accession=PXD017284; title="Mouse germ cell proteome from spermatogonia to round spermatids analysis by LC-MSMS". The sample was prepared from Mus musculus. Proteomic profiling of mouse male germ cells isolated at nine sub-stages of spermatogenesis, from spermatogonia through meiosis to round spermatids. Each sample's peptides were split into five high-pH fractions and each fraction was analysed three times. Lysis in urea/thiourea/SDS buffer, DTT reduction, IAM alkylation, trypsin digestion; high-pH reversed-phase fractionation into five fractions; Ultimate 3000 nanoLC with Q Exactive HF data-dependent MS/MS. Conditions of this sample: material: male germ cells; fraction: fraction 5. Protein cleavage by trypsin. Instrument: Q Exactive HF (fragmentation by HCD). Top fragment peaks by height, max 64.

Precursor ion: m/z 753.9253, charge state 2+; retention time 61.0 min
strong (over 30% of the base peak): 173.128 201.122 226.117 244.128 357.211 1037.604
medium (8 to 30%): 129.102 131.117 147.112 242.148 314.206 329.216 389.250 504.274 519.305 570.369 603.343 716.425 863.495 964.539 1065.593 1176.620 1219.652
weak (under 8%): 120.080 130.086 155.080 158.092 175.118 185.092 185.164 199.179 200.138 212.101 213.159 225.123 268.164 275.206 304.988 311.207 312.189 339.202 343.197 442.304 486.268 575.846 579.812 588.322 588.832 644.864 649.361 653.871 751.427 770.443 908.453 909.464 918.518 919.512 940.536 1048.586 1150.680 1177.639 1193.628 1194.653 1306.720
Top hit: SLLQTTFLVDNKK
Probability correct: 99%
Lower-ranked matches: n/a
Calculated mass: 1505.8453 Da | Share of listed intensity explained: 42% | Bonds covered: 11 of 12 | Organism: Mus musculus | Precursor neutral mass: 1505.836 Da
Fragment annotation:
120.08: immonium F
129.10: y1-H2O
130.09: y1-NH3
147.11: y1
173.13: a2
201.12: b2
275.21: y2
314.21: b3
343.20: int(LQT)
389.25: y3
486.27: y4-H2O
504.27: y4
588.32: y10-H2O(2+)
603.34: y5
644.86: y11-H2O(2+)
653.87: y11(2+)
716.43: y6
863.50: y7
964.54: y8
1065.59: y9
1176.62: y10-NH3
1306.72: y11